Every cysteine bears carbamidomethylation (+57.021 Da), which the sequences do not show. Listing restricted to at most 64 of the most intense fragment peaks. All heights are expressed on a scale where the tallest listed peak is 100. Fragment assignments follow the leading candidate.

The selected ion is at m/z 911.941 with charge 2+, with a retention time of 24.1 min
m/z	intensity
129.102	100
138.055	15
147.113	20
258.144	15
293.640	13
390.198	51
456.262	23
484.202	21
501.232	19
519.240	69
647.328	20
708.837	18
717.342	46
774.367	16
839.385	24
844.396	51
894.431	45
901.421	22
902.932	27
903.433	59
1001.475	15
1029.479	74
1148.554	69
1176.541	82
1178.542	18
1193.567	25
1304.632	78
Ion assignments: 147.113 (y1 +K), 390.198 (y3 +NE), 519.240 (y4 +E), 647.328 (y5 +K), 456.262 (b4), 844.396 (b7 +EMQ), 901.421 (b8 +G), 1029.479 (b9 +Q), 1176.541 (b10 +F), 1304.632 (b11 +K), 717.342 (b12(2+) +E), 774.367 (b13(2+) +N), 129.102 (y1-H2O), 258.144 (y2-H2O), 501.232 (y4-H2O), 708.837 (b12-NH3(2+)), 1148.554 (a10), 902.932 (prec-H2O(2+)), 903.433 (prec-NH3(2+))
Putative IDs:
  LARDEMQGQFKENEK - high
Modified residues: none
Theoretical neutral mass: 1821.8679 Da
Matched intensity: 83%
Cleavages seen: 9 of 14
Taxon: Dreissena polymorpha
Residues whose order the peaks leave open: L1-D4, E5-Q7

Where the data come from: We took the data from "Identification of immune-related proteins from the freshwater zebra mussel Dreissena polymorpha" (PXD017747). Organism(s): Dreissena polymorpha. Proteolysis: trypsin. Acquisition was done on Q Exactive HF.